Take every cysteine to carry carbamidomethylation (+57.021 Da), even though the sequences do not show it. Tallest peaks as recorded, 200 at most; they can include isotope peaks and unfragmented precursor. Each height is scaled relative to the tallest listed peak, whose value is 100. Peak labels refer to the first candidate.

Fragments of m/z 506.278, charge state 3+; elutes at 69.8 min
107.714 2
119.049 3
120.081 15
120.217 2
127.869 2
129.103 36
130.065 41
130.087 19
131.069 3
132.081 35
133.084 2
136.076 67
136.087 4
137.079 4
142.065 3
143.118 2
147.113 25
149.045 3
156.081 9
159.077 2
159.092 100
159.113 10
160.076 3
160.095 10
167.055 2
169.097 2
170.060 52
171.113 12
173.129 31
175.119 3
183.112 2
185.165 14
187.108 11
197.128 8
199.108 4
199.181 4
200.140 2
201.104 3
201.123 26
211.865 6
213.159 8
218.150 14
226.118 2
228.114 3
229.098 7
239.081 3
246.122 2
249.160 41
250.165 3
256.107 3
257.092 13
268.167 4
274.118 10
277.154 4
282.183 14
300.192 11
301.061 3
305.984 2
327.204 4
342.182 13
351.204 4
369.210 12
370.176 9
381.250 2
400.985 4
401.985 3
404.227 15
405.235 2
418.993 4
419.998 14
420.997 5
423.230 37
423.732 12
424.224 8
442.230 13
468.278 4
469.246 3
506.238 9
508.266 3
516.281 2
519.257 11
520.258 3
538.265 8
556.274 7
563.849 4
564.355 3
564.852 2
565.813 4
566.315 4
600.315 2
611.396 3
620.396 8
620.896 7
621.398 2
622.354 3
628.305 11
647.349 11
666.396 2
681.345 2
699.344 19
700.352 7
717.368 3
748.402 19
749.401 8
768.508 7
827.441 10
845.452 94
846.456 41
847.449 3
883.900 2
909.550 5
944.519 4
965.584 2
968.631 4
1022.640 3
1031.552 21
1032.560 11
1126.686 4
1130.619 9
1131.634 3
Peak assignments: y1 +K 147.113 | y2 +A 218.150 | y3 +W 404.227 | y4 +D 519.257 | y5 +K 647.349 | y6 +T 748.402 | y7 +P 845.452 | y7++ 423.230 | y8 +V 944.519 | y9 +S 1031.552 | y9++ 516.281 | y10 +V 1130.619 | y10++ 565.813 | y11++ +I 622.354 | b2 +WS 274.118 | y1-H2O 129.103 | y1-NH3 130.087 | y2-H2O 200.140 | y2-NH3 201.123 | y7-H2O 827.441 | b2-H2O 256.107 | a2 246.122 | int(SIV-H2O) 282.183 | int(SIV) 300.192 | int(PTK) 327.204 | int(PTKD) 442.230 | int(PTKDW) 628.305 | int(PTKDWA) 699.344 | imm. W 159.092 | imm. W isotope 160.095 | y7++ isotope 423.732 | y4 isotope 520.258 | y10++ isotope 566.315 | int(PTKDWA) isotope 700.352 | y6 isotope 749.401 | y7 isotope 846.456 | y9 isotope 1032.560
Candidates:
- WSIVSVPTKDWAK - 99%
Mods: none; Molecular formula: C72H109N17O19; Calculated monoisotopic mass: 1515.8086 Da; Matched intensity: 50%; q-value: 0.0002

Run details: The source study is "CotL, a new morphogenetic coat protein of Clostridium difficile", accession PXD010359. The material is from Clostridioides difficile 630. The proteins underwent trypsin digestion. Instrument = Q Exactive HF; fragmentation = HCD.